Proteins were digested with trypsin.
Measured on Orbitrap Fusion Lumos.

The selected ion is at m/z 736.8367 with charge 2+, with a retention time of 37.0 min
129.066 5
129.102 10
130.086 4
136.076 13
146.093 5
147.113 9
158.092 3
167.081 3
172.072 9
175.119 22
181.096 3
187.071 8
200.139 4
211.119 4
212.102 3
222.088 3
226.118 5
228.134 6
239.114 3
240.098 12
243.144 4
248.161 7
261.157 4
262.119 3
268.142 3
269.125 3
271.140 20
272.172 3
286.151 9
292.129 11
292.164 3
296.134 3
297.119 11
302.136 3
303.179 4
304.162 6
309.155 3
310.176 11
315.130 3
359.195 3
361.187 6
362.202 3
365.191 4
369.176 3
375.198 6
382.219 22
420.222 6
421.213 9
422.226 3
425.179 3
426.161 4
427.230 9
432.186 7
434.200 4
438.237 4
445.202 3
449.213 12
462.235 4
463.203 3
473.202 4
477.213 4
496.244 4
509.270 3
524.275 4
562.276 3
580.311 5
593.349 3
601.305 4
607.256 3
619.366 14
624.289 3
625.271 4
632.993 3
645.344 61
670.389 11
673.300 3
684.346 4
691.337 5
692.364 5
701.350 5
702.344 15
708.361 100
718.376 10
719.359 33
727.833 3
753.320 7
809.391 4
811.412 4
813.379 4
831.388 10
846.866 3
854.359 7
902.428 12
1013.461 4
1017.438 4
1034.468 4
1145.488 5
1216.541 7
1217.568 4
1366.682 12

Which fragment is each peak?
147.113 is y1 | 310.176 is y2 | 438.237 is y3 | 601.305 is y4 | 702.344 is y5 | 831.388 is y6 | 902.428 is y7 | 1216.541 is y10 | 129.102 is y1-H2O | 130.086 is y1-NH3 | 292.164 is y2-H2O | 420.222 is y3-H2O | 421.213 is y3-NH3 | 684.346 is y5-H2O | 813.379 is y6-H2O | 1013.461 is y8-NH3 | 239.114 is b2-H2O | 240.098 is b2-NH3 | 296.134 is b3-H2O | 297.119 is b3-NH3 | 425.179 is b4-H2O | 426.161 is b4-NH3 | 753.320 is b7-H2O | 854.359 is b8-H2O | 1017.438 is b9-H2O | 1145.488 is b10-H2O | 286.151 is a3 | 727.833 is p-H2O++ | 302.136 is int. AET | 315.130 is int. QGE | 136.076 is immonium Y

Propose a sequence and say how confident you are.
QQGEQAETYQYK
Conf.: secure

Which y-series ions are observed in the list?
y1, y2, y3, y4, y5, y6, y7 and y10.